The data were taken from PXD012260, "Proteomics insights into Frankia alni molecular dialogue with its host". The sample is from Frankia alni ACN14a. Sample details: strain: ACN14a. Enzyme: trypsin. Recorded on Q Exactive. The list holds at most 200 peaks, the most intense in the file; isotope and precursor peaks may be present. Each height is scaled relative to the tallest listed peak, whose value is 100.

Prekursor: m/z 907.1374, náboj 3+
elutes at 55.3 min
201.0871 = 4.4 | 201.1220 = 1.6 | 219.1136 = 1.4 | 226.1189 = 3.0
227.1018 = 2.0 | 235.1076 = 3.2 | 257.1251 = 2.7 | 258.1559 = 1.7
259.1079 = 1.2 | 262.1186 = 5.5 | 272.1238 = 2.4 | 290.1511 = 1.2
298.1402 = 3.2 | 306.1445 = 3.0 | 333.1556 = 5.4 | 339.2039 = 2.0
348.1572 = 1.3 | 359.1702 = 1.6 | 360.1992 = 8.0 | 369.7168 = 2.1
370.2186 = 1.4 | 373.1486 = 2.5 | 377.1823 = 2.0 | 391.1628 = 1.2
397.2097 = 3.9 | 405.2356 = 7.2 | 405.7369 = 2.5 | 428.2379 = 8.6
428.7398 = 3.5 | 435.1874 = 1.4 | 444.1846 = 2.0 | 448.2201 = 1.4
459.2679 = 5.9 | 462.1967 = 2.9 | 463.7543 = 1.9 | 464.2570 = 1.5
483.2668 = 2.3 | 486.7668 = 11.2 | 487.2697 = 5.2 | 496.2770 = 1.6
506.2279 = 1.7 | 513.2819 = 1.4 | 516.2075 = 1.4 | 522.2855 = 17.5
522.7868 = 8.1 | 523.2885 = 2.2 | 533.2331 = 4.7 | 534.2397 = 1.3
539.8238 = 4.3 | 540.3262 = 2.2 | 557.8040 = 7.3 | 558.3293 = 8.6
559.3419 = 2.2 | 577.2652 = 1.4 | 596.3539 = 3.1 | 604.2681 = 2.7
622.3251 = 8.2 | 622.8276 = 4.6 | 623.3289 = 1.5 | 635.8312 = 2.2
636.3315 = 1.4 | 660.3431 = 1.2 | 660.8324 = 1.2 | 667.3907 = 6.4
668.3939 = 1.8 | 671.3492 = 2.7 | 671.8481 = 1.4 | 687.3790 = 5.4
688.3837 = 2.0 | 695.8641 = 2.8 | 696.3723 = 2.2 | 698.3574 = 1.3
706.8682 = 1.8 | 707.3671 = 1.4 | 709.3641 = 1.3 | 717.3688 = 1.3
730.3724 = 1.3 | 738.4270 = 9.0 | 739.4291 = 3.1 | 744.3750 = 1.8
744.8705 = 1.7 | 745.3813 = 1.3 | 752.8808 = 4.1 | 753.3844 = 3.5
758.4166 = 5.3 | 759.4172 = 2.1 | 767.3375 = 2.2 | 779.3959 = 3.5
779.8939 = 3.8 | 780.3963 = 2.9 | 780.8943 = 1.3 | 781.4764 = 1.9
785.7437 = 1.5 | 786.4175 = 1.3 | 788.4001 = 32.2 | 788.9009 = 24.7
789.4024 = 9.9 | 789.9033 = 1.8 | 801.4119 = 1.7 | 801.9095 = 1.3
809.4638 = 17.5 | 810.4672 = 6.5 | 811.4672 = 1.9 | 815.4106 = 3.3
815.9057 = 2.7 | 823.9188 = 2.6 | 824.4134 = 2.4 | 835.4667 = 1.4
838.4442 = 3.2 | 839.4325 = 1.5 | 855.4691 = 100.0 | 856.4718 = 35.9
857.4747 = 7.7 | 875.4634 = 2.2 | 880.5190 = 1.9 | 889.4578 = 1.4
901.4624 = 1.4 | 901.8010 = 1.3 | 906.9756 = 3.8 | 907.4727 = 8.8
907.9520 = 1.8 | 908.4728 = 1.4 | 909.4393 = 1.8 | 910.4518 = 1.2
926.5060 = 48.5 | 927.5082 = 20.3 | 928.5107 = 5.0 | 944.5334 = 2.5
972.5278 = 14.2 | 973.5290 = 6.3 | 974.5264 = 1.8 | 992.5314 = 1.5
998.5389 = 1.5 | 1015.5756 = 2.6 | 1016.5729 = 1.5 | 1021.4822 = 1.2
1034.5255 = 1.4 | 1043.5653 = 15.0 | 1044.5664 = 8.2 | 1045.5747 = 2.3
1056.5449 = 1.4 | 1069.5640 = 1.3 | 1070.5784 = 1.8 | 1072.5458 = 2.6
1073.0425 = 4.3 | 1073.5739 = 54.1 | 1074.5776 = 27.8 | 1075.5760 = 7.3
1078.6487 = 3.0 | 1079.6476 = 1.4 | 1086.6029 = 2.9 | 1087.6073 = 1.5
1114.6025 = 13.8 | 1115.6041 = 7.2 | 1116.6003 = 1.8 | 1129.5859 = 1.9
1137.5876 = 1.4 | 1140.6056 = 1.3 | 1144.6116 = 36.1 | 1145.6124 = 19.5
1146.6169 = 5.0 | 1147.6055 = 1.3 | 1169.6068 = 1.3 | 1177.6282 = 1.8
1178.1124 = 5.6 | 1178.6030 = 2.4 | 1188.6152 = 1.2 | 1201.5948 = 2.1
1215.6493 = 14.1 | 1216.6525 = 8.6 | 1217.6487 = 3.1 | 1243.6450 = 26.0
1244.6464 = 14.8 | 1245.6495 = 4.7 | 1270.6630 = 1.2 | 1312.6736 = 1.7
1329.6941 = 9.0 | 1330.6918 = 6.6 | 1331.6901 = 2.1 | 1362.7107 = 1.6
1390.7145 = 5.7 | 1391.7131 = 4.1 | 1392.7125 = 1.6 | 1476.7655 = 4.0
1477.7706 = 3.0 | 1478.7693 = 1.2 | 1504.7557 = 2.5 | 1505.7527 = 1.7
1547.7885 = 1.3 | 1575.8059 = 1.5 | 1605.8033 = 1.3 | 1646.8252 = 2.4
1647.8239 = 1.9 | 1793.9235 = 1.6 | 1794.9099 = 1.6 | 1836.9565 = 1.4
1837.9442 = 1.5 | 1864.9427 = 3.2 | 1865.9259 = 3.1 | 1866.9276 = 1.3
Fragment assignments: y8 (855.4691), y10 (1073.5739), y9 (926.5060), y11 (1144.6116), y8 isotope (856.4718), b15++ (788.4001), y10 isotope (1074.5776), b12 (1243.6450), b15++ isotope (788.9009), y9 isotope (927.5082), y11 isotope (1145.6124), b10++ (522.2855), b8 (809.4638), b10 (1043.5653), b12 isotope (1244.6464), b9 (972.5278), y12 (1215.6493), b11 (1114.6025), b9++ (486.7668), b15++ 2nd isotope (789.4024), b7 (738.4270), y13 (1329.6941), y8++ (428.2379), y12 isotope (1216.6525), b10 isotope (1044.5664), b12++ (622.3251), b10++ isotope (522.7868), y3 (360.1992), y8 2nd isotope (857.4747), b11++ (557.8040), y10 2nd isotope (1075.5760), b11 isotope (1115.6041), b8++ (405.2356), y13 isotope (1330.6918), b8 isotope (810.4672), b6 (667.3907), b9 isotope (973.5290), y4 (459.2679), b13 (1390.7145), internal-FN (262.1186), internal-FNA (333.1556), y6 (687.3790), y7 (758.4166), b9++ isotope (487.2697), y9 2nd isotope (928.5107), y11 2nd isotope (1146.6169), b12 2nd isotope (1245.6495), b12++ isotope (622.8276), internal-AE (201.0871), b14++ (752.8808), b13 isotope (1391.7131), y14 (1476.7655), internal-PAEV (397.2097), b15-NH3++ (779.8939), y8++ isotope (428.7398), b14++ isotope (753.3844), b15-H2O++ (779.3959), b16-NH3++ (815.4106), internal-AY (235.1076), internal-PAE (298.1402), y8-NH3 (838.4442), b18 (1864.9427), b5 (596.3539), y12 2nd isotope (1217.6487), b7 isotope (739.4291), internal-AAY (306.1445), y14 isotope (1477.7706), internal-PQ (226.1189), internal-AEFN (462.1967), a11 (1086.6029), b15-NH3++ isotope (780.3963), b13++ (695.8641), internal-NAA (257.1251), b16-NH3++ isotope (815.9057), a10 (1015.5756), b16++ (823.9188), a9 (944.5334), internal-EFN-H2O (373.1486), b14 (1504.7557), b8++ isotope (405.7369), b16 (1646.8252), b16++ isotope (824.4134), internal-AAE (272.1238), b4 (483.2668), b10 2nd isotope (1045.5747), b13++ isotope (696.3723), b10++ 2nd isotope (523.2885), y13 2nd isotope (1331.6901), y7 isotope (759.4172), b7++ (369.7168), y6 isotope (688.3837), internal-PQL (339.2039), internal-AAAY (377.1823), b16 isotope (1647.8239), b8 2nd isotope (811.4672), y9++ (463.7543), b9 2nd isotope (974.5264), b11 2nd isotope (1116.6003), b6 isotope (668.3939), b15++ 3rd isotope (789.9033), b14-NH3++ (744.3750), b2 (258.1559), b14-NH3++ isotope (744.8705), y13-NH3 (1312.6736), b14 isotope (1505.7527), a13 (1362.7107), b13 2nd isotope (1392.7125), internal-PAEVV (496.2770), a10 isotope (1016.5729), b15 (1575.8059), b12++ 2nd isotope (623.3289), y9++ isotope (464.2570), a11 isotope (1087.6073), b10-H2O++ (513.2819), internal-YAAE (435.1874), b7++ isotope (370.2186), y10-NH3 (1056.5449), precursor-NH3+++ (901.4624), internal-AF (219.1136), y15 (1605.8033), y14-NH3++ (730.3724), internal-AEF (348.1572), precursor-NH3+++ isotope (901.8010), b15-NH3++ 2nd isotope (780.8943), a15 (1547.7885), y14 2nd isotope (1478.7693), internal-EFN (391.1628), internal-AAF (290.1511)
Proposed sequence: RTPQLAAAYAAEFNAAFAPAEVVGQR
Confidence in the match: 99%
Chemical formula: C122H187N35O36 | Calculated monoisotopic mass: 2718.3878 Da | Organism: Frankia alni | Observed mass: 2718.390 Da | Order taken from the database: R1-T2, P3-Q4, E21-V22, G24-R26